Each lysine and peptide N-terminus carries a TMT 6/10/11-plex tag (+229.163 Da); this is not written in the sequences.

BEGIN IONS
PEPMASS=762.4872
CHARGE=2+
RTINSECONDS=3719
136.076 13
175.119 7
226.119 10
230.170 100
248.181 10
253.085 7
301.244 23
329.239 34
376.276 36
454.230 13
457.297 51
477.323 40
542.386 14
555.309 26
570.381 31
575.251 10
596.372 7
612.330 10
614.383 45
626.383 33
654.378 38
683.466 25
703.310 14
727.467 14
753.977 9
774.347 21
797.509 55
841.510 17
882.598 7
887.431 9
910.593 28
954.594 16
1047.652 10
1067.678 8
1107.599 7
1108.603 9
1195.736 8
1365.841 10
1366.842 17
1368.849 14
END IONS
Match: VQILNIHTK
Match confidence: 0.99
PTMs: only the fixed ones
Formula: C64[13C]8H124N16[15N]2O17
Monoisotopic mass: 1522.9601 Da
Precursor error: -0.2 ppm
Backbone bonds with an ion: 8 of 8
Fragment annotation: 230.170 cleaved tag, 797.509 b5+, 457.297 b2+, 614.383 y3+, 477.323 y2+, 376.276 y1+, 329.239 b1+, 570.381 b3+, 910.593 b6+, 683.466 b4+, 301.244 a1+, 841.510 y5+, 954.594 y6+, 542.386 a3+, 727.467 y4+, 1047.652 b7+, 753.977 prec-NH3++, 1195.736 y8+, 1067.678 y7+, 596.372 y3-H2O+, 882.598 a6+

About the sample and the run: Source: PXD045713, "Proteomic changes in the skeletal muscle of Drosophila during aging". In terms of species, the sample is from Drosophila melanogaster. Conditions of this sample: run type: fraction series; strain: w1118; material: thorax (skeletal muscle), male; mixed conditions: age 1 week and 8 weeks; fraction: 15. Digestion: trypsin. MS2 spectra: HCD, acquired on Orbitrap Fusion.